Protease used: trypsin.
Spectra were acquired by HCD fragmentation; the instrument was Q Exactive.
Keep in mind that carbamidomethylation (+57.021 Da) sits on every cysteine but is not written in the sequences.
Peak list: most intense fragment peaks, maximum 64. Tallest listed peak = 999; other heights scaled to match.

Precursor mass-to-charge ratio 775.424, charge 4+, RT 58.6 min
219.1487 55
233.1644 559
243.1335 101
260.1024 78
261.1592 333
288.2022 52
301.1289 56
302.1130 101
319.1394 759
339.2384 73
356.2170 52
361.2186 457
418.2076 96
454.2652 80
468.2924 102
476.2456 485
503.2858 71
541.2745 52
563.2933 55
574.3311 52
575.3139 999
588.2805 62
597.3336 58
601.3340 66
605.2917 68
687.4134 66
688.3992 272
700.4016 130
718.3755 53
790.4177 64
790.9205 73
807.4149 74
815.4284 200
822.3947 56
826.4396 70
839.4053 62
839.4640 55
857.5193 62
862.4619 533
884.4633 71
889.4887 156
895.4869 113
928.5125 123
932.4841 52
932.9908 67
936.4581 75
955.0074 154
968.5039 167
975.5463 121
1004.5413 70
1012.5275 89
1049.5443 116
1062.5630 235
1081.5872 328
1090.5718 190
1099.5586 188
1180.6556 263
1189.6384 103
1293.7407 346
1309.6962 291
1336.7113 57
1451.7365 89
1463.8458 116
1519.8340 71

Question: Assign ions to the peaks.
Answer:
233.1644 a2
243.1335 IE internal
261.1592 b2
339.2384 PIK internal
356.2170 LIE internal
361.2186 y3
454.2652 PIKD internal
476.2456 y4
503.2858 b4
541.2745 b9-H2O++
575.3139 y5
597.3336 y16+++
601.3340 PIKDF internal
688.3992 y6
700.4016 PIKDFV internal
790.4177 y14++
790.9205 y14++ M+1
862.4619 y8
884.4633 b7
895.4869 y16++
975.5463 y9
1012.5275 b8
1062.5630 b18++
1090.5718 y10
1099.5586 b9
1189.6384 y11
1309.6962 b11
1336.7113 y12
1451.7365 y13
1519.8340 b13

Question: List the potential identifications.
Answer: FLIELMHQSPIPIKDFVDISSIVDSVR
Match confidence: high
Could also be: none close

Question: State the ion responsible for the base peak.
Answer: The peak at m/z 575.3139 is y5: the last 5 residues (VDSVR), charge 1+.

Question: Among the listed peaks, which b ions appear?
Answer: b2, b4, b7, b8, b9, b11, b13 and b18.

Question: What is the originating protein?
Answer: Proline dipeptidase (pepQ, B5Y692, Coprothermobacter proteolyticus), residues 105 to 131.